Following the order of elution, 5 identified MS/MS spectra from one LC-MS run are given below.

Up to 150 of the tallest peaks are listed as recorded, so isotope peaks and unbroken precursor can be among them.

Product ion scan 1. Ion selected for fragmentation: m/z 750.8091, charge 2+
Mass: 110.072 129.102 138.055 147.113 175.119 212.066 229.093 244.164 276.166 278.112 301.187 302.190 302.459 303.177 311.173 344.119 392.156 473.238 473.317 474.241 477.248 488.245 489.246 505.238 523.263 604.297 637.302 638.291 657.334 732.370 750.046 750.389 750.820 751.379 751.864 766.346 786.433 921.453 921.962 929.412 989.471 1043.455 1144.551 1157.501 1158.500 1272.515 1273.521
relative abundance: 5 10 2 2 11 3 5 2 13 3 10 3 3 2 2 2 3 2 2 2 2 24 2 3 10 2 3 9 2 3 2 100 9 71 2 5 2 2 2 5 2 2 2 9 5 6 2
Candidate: NNDGGNYQN[Deamidated]GYQR (prob. 98%)
Matched intensity: 21%
Backbone bonds with an ion: 9 of 12
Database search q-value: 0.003
Matched peaks:
y1+	175.119
y2+	303.177
y4+	523.263
y5+	638.291
y6+	766.346
y7+	929.412
y8+	1043.455
y10+	1157.501
y11+	1272.515
b2+	229.093
b3+	344.119
b2-NH3+	212.066
internal-GGNY	392.156
y10+ M+1	1158.500
y11+ M+1	1273.521

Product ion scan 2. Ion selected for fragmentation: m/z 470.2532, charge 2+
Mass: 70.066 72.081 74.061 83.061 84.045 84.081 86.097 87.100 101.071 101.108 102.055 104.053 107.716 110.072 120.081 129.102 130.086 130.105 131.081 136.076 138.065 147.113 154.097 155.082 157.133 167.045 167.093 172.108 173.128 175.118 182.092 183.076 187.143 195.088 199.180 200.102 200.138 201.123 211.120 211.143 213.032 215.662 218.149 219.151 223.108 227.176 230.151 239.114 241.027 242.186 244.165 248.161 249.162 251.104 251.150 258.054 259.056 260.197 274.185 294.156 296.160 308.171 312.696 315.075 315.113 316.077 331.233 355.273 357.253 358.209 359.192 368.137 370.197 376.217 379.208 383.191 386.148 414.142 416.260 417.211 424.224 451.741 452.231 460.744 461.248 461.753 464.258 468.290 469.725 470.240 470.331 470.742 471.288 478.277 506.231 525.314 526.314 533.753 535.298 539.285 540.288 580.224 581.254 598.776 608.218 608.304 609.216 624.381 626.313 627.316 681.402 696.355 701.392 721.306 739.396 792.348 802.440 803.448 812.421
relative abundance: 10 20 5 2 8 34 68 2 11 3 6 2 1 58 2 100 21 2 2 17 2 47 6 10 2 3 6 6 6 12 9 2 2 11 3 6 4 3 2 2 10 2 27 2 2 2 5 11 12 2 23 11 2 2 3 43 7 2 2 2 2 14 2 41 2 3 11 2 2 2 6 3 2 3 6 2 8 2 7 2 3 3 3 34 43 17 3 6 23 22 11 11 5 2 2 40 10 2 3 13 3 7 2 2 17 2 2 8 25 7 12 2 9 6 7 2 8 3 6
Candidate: QALSYQTK with an M+1 precursor (prob. 99%)
Matched intensity: 44%
Backbone bonds with an ion: 6 of 7
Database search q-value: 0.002
Matched peaks:
y1+	147.113
y2+	248.161
y3+	376.217
y4+	539.285
y5+	626.313
y6+	739.396
b2+	200.102
y1-H2O+	129.102
y1-NH3+	130.086
y2-H2O+	230.151
y3-H2O+	358.209
y3-NH3+	359.192
y5-H2O+	608.304
b2-H2O+	182.092
b2-NH3+	183.076
b3-NH3+	296.160
b4-NH3+	383.191
a1+	101.071
a2+	172.108
parent-H2O++	460.744
imm T	74.061
imm Q-NH3	84.045
imm K-NH3	84.081
imm L/I	86.097
imm K	101.108
imm Y	136.076
imm L/I M+1	87.100
y1-H2O+ M+1	130.105
y2+ M+1	249.162
parent-H2O++ M+1	461.248
parent-H2O++ M+2	461.753
y4+ M+1	540.288
y5+ M+1	627.316

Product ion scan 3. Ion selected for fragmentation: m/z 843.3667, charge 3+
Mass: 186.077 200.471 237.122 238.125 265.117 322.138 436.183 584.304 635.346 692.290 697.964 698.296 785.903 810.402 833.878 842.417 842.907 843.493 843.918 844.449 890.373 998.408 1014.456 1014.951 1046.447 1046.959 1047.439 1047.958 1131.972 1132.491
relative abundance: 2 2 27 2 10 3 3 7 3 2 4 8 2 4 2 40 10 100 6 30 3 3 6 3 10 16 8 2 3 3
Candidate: TYGNPSQM[Oxidation]NC[Carbamidomethyl]ANSC[Carbamidomethyl]YKQNVFK with an M+1 precursor (prob. 90%)
Matched intensity: 20%
Backbone bonds with an ion: 5 of 20
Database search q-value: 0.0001
Matched peaks:
y5+	635.346
y14++	890.373
y17++	1046.447
y19++	1131.972
b2+	265.117
b3+	322.138
b4+	436.183
a2+	237.122
a2+ M+1	238.125

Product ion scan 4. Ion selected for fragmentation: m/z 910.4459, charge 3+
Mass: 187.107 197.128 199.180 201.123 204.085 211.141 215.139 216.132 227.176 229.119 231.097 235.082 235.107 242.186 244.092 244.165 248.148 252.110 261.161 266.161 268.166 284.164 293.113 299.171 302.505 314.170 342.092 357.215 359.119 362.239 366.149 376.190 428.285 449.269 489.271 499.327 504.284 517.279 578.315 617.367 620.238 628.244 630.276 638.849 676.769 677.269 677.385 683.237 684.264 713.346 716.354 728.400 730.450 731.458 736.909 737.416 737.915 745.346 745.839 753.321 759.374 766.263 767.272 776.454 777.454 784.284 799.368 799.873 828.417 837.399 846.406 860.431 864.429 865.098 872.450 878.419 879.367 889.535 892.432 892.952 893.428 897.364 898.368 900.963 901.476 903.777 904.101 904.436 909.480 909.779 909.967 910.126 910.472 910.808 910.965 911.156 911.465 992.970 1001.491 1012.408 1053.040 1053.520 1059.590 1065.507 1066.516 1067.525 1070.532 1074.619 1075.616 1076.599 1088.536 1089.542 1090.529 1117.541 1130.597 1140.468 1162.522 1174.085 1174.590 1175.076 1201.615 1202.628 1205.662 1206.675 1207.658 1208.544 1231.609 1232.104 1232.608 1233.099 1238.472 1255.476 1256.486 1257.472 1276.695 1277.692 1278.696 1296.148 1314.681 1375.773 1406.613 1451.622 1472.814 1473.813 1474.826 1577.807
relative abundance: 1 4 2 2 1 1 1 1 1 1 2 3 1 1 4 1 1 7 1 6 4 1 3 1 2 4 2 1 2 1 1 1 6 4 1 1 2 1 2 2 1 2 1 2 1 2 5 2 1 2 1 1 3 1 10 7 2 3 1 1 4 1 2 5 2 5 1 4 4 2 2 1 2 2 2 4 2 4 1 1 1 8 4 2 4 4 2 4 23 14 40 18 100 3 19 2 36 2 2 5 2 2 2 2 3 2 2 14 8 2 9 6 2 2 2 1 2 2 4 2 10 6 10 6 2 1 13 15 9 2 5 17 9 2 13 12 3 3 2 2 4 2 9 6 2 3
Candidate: NHNSDDTIDQDPVAMGQLVVESSKK with an M+2 precursor (prob. 90%)
Matched intensity: 33%
Backbone bonds with an ion: 18 of 24
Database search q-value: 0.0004
Matched peaks:
y3+	362.239
y4+	449.269
y5+	578.315
y6+	677.385
y7+	776.454
y8+	889.535
y10+	1074.619
y11+	1205.662
y12+	1276.695
y12++	638.849
y13+	1375.773
y14+	1472.814
y14++	736.909
b2+	252.110
b3+	366.149
b6+	683.237
b7+	784.284
b8+	897.364
b9+	1012.408
b10+	1140.468
b11+	1255.476
b11++	628.244
b12++	676.769
b13+	1451.622
y4-H2O++	216.132
y14-NH3++	728.400
b2-NH3+	235.082
b7-H2O+	766.263
b7-NH3+	767.272
b8-H2O+	879.367
b11-NH3+	1238.472
b14-NH3++	753.321
parent-H2O+++	903.777
parent-NH3+++	904.101
internal-PV	197.128
internal-ID-CO	201.123
internal-TI	215.139
internal-ID	229.119
internal-DQ	244.092
internal-PVA	268.166
internal-GQL	299.171
internal-DQD	359.119
b12++ M+1	677.269
y14++ M+1	737.416
y14++ M+2	737.915
y7+ M+1	777.454
b8+ M+1	898.368
parent-NH3+++ M+1	904.436
y10+ M+1	1075.616
y11+ M+1	1206.675
b11+ M+1	1256.486
y12+ M+1	1277.692
y12+ M+2	1278.696
y14+ M+1	1473.813
y14+ M+2	1474.826

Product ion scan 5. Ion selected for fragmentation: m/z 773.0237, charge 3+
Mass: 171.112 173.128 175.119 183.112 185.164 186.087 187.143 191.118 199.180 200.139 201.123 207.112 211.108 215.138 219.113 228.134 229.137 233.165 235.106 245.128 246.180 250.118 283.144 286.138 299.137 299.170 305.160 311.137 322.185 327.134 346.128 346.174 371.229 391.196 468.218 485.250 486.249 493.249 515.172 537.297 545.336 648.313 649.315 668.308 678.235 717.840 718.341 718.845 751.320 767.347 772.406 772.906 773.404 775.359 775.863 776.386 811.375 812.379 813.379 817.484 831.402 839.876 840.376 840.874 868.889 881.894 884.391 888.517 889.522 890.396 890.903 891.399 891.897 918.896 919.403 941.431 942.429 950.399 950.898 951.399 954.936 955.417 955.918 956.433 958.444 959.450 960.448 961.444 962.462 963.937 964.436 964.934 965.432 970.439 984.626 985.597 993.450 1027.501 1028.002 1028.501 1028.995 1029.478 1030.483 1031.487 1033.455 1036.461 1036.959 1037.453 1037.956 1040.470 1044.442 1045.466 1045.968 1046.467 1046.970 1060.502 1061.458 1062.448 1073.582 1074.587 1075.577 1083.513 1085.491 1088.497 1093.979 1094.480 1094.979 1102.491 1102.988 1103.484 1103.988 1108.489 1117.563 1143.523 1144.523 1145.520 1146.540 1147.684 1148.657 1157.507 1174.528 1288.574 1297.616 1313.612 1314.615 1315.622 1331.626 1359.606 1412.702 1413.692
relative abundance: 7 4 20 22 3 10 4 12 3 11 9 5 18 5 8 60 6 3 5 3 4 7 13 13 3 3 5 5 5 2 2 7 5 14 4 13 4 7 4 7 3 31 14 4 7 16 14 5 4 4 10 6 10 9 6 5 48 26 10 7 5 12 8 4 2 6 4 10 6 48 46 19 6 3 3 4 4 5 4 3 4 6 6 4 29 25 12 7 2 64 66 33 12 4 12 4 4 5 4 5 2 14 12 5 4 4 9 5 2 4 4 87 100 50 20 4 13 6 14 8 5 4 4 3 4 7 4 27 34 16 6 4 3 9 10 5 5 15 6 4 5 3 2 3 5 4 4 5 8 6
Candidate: LNYFTEDVGLNAFYYYFR plus a sodium ion in place of a proton (+21.982 Da), site not determined (prob. 90%)
Matched peaks:
y1+	175.119
y2+	322.185
y3+	485.250
y4+	648.313
y5+	811.375
y6+	958.444
y7+	1029.478
y8+	1143.523
y10+	1313.612
y11+	1412.702
y12++	775.359
y13++	839.876
y14++	890.396
y15++	963.937
y16++	1045.466
y17++	1102.491
b2+	228.134
b3+	391.196
b9+	1061.458
b10+	1174.528
b11+	1288.574
b12+	1359.606
y2-NH3+	305.160
y3-NH3+	468.218
y6-NH3+	941.431
y14-NH3++	881.894
y15-H2O++	954.936
y15-NH3++	955.417
y16-H2O++	1036.461
y16-NH3++	1036.959
y17-NH3++	1093.979
b2-NH3+	211.108
b6-NH3+	751.320
b9-NH3+	1044.442
b10-NH3+	1157.507
a2+	200.139
a9+	1033.455
a10+	1146.540
a12+	1331.626
parent-NH3+++	767.347
internal-GL	171.112
internal-NA	186.087
internal-AF-CO	191.118
internal-AF	219.113
internal-YF-CO	283.144
internal-YY-CO	299.137
internal-LNA	299.170
internal-YF	311.137
internal-YY	327.134
internal-FTED[Cation:Na]	515.172
b2+ M+1	229.137
y3+ M+1	486.249
y4+ M+1	649.315
y12++ M+1	775.863
y5+ M+1	812.379
y5+ M+2	813.379
y13++ M+1	840.376
y13++ M+2	840.874
y14++ M+1	890.903
y14++ M+2	891.399
y14++ M+3	891.897
y6-NH3+ M+1	942.429
y15-NH3++ M+1	955.918
y6+ M+1	959.450
y6+ M+2	960.448
y6+ M+3	961.444
y15++ M+1	964.436
y15++ M+2	964.934
y15++ M+3	965.432
y7+ M+1	1030.483
y7+ M+2	1031.487
y16-NH3++ M+1	1037.453
y16-NH3++ M+2	1037.956
y16++ M+1	1045.968
y16++ M+2	1046.467
y16++ M+3	1046.970
y17-NH3++ M+1	1094.480
y17-NH3++ M+2	1094.979
y17++ M+1	1102.988
y17++ M+2	1103.484
y17++ M+3	1103.988
y8+ M+1	1144.523
y8+ M+2	1145.520
y10+ M+1	1314.615
y10+ M+2	1315.622

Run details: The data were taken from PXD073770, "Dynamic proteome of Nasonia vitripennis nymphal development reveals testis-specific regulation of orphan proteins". Sample: Nasonia vitripennis. The digest was prepared with trypsin. The mass spectrometer used for acquisition was Q Exactive HF.